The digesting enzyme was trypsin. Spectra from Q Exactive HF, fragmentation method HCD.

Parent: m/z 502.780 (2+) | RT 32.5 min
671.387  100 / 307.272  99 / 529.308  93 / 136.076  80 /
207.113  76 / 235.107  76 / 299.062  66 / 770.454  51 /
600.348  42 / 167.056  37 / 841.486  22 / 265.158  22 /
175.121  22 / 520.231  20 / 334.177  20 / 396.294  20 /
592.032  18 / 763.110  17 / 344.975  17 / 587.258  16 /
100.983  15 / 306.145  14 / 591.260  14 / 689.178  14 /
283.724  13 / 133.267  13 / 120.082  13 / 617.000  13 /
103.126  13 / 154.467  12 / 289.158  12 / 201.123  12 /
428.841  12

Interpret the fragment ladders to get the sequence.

Precursor m/z 502.780, charge 2+, neutral mass 1003.545 Da.

y ions in order from the C-terminus, measured from water plus a proton (19.018):
y1 175.121: +156.103 = R
y ion 529.308: +354.187 = a gap that this step does not resolve
y ion 600.348: +71.040 = A
y ion 671.387: +71.039 = A
y ion 770.454: +99.067 = V
y ion 841.486: +71.032 = A
Gap from the last y ion to MH+: 163.07 = Y

The b ladder begins at 1.007 (a proton) and is read from the N-terminus:
b2 235.107: +234.100 = a mass that would fit A + Y, or F + S, or H + P
b3 334.177: +99.070 = V

These singly charged ions give only part of the sequence: YAVAA<gap 354.187>R.

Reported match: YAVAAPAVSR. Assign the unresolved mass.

354.187 Da is PAVS, whose residues add up to 354.190.
Its calculated mass is 1003.545 Da, and the precursor gives 1003.545.

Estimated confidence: confident
Ion assignments:
m/z 136.08: imm. Y
m/z 175.12: y1
m/z 207.11: a2
m/z 235.11: b2
m/z 265.16: y5^2+
m/z 334.18: b3
m/z 529.31: y5
m/z 600.35: y6
m/z 671.39: y7
m/z 770.45: y8
m/z 841.49: y9